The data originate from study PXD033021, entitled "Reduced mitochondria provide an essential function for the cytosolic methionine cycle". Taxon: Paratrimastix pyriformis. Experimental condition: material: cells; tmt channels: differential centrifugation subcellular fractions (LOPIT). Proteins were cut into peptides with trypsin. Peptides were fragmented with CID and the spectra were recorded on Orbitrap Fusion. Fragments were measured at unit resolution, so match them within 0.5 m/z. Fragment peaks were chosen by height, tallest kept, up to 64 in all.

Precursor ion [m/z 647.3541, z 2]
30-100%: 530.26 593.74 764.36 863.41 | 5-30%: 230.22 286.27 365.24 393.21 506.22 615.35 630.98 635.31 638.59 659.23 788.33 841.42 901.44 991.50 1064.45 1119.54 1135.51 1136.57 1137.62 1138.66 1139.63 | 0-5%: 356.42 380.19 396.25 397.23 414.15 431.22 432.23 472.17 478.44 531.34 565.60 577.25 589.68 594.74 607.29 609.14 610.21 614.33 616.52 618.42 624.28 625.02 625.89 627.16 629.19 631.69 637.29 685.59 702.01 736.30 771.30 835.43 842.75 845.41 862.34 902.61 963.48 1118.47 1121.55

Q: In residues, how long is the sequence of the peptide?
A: It has 8 residues.

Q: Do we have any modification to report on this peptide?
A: Yes. Mods: a TMT 6/10/11-plex tag on the N-terminus.

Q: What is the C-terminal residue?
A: It is arginine (R).

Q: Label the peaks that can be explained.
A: y3 (431.22); y4 (530.26); y5 (659.23); y6 (788.33); y7 (901.44); b1 (393.21); b2 (506.22); b3 (635.31); b4 (764.36); b5 (863.41); b6 (991.50); b7 (1119.54); y3-NH3 (414.15); y6-NH3 (771.30); b5-H2O (845.41); a1 (365.24); a3 (607.29); a5 (835.43); a6 (963.48); prec-H2O²⁺ (638.59); y4 13C (531.34); y7 13C (902.61)

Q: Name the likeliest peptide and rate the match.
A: [TMT6plex]-YLEEVQQR [near certain, 99%]